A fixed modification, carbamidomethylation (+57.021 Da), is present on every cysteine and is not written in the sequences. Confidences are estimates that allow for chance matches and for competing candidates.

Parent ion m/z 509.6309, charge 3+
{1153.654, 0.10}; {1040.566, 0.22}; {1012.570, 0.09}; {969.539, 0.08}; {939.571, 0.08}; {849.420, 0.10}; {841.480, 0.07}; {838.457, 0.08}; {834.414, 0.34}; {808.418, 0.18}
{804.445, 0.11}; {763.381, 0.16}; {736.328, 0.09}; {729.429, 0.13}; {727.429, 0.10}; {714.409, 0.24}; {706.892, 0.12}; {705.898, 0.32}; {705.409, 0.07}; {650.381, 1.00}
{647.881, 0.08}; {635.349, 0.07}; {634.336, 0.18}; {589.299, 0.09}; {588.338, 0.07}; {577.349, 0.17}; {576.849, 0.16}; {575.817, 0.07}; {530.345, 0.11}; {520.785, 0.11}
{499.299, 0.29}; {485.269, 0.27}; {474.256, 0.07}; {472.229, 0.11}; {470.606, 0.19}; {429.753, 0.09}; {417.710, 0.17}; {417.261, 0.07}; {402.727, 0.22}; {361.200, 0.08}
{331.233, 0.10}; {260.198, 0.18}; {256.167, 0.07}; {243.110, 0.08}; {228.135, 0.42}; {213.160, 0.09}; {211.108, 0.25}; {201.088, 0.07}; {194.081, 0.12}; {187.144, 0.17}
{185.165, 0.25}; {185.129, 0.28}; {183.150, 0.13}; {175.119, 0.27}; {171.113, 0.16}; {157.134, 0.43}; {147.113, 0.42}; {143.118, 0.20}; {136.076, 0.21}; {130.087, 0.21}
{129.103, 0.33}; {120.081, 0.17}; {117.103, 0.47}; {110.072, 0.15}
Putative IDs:
#1 VQFGRPIGVNQAIK | 99%
PTMs: none | Molecular formula: C69H115N21O18 | Calculated mass: 1525.8729 Da | Protein match: Acyl-CoA dehydrogenase (FRAAL3419, Q0RK95) | Residues: 234-247 | Taxon: Frankia alni | Observed mass: 1525.871 Da | Residues whose order the peaks leave open: G4-R5, P6-I7, G8-Q11
Peaks accounted for:
y12++: 650.381
y1+: 147.113
b2+: 228.135
y1-H2O+: 129.103
y13-NH3++: 705.898
b2-NH3+: 211.108
y13++: 714.409
y1-NH3+: 130.087
y2+: 260.198
y11++ iso1: 577.349
imm. F: 120.081
y11++: 576.849
y7+: 729.429
y3+: 331.233
y9+: 939.571
b8-NH3+: 838.457
internal FGR: 361.200

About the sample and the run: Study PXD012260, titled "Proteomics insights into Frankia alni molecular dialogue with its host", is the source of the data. Sample: Frankia alni ACN14a. Digestion: trypsin. Measured on Q Exactive.